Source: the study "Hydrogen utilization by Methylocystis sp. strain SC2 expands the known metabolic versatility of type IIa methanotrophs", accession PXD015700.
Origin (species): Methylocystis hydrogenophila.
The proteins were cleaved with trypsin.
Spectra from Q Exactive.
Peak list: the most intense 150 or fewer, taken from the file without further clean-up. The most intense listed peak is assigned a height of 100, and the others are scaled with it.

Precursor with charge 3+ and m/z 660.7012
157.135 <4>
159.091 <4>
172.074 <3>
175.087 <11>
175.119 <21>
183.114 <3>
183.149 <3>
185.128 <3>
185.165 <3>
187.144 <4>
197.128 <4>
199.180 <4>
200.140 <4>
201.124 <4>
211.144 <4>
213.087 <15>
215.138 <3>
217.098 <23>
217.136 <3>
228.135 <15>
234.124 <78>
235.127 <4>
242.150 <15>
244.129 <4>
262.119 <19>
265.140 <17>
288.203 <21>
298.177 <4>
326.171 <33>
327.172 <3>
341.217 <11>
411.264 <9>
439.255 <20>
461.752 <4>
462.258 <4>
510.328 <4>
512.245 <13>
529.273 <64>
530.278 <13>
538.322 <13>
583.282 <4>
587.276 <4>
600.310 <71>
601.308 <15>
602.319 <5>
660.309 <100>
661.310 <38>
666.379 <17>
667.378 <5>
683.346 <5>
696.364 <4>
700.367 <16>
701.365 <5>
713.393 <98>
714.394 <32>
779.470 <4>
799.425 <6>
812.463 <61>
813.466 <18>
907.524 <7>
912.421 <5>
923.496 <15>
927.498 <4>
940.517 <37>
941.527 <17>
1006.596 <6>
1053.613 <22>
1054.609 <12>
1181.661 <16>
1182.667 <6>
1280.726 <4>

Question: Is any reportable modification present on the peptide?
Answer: No reportable modification.

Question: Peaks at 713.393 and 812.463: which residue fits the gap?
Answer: Here the gap is 99.070, a match for valine (V) with its residue mass of 99.068.

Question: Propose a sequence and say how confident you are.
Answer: NFPDLLVQLQVIAPQER
Confidence: 0.99

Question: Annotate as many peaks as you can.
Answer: 175.119 y(1), 529.273 y(4), 265.140 y(4)²⁺, 600.310 y(5), 713.393 y(6), 812.463 y(7), 940.517 y(8), 1053.613 y(9), 1181.661 y(10), 1280.726 y(11), 262.119 b(2), 587.276 b(5), 700.367 b(6), 799.425 b(7), 927.498 b(8), 512.245 y(4)-NH3, 583.282 y(5)-NH3, 696.364 y(6)-NH3, 923.496 y(8)-NH3, 461.752 y(8)-H2O²⁺, 462.258 y(8)-NH3²⁺, 683.346 b(6)-NH3, 234.124 a(2), 157.135 internal-IA-CO, 185.128 internal-IA, 200.140 internal-VQ-CO, 213.087 internal-PD, 228.135 internal-VQ, 242.150 internal-QL, 326.171 internal-PDL, 341.217 internal-LVQ, 439.255 internal-PDLL, 538.322 internal-PDLLV, 666.379 internal-PDLLVQ, 235.127 a(2) M+1, 327.172 internal-PDL M+1, 530.278 y(4) M+1, 601.308 y(5) M+1, 667.378 internal-PDLLVQ M+1, 701.365 b(6) M+1, 714.394 y(6) M+1, 813.466 y(7) M+1, 941.527 y(8) M+1, 1054.609 y(9) M+1, 1182.667 y(10) M+1

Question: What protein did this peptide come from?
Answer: UPF0301 protein F7D13_14170 (F7D13_14170, A0ABX6EL57, Methylocystis rosea), residues 72 to 88 (shared; other genes: 1).

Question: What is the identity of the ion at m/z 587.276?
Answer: The peak at m/z 587.276 is b(5): the first 5 residues (NFPDL), charge 1+.